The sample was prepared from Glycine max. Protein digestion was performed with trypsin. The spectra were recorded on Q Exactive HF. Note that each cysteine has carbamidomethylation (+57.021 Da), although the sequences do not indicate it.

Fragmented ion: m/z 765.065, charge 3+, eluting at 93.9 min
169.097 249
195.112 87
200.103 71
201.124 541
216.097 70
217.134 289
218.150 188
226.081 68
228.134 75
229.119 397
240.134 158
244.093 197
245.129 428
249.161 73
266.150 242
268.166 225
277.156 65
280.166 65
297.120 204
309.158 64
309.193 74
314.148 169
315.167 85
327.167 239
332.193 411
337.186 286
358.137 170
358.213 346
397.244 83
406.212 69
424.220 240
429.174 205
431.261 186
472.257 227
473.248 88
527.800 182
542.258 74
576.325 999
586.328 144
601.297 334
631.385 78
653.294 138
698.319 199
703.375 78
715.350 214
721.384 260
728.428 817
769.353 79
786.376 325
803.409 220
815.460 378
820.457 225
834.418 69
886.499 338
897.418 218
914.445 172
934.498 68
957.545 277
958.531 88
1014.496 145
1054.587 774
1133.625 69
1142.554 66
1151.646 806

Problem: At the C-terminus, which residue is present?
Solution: Lysine (K)

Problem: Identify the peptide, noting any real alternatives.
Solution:
1) VEPFLNENAQPPAASPSIVNAK	0.99

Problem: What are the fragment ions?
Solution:
ion	m/z
PA internal	169.097
PP internal	195.112
AQ internal	200.103
a2	201.124
NE-CO internal	216.097
PF-CO internal	217.134
y2	218.150
NE-H2O internal	226.081
LN internal	228.134
b2	229.119
PAA internal	240.134
NE internal	244.093
PF internal	245.129
PPA internal	266.150
NAQ internal	314.148
y3-NH3	315.167
PAAS internal	327.167
y3	332.193
PPAA internal	337.186
NEN internal	358.137
PFL internal	358.213
PSIV internal	397.244
PPAAS internal	424.220
NENA internal	429.174
y4	431.261
PFLN internal	472.257
b4	473.248
y11^2+	527.800
y12^2+	576.325
b5	586.328
PFLNE internal	601.297
y6	631.385
y7	728.428
y8	815.460
y9	886.499
y10	957.545
b9	1014.496
y11	1054.587
y12-H2O	1133.625
b10	1142.554
y12	1151.646

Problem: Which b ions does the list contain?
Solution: b2, b4, b5, b9 and b10.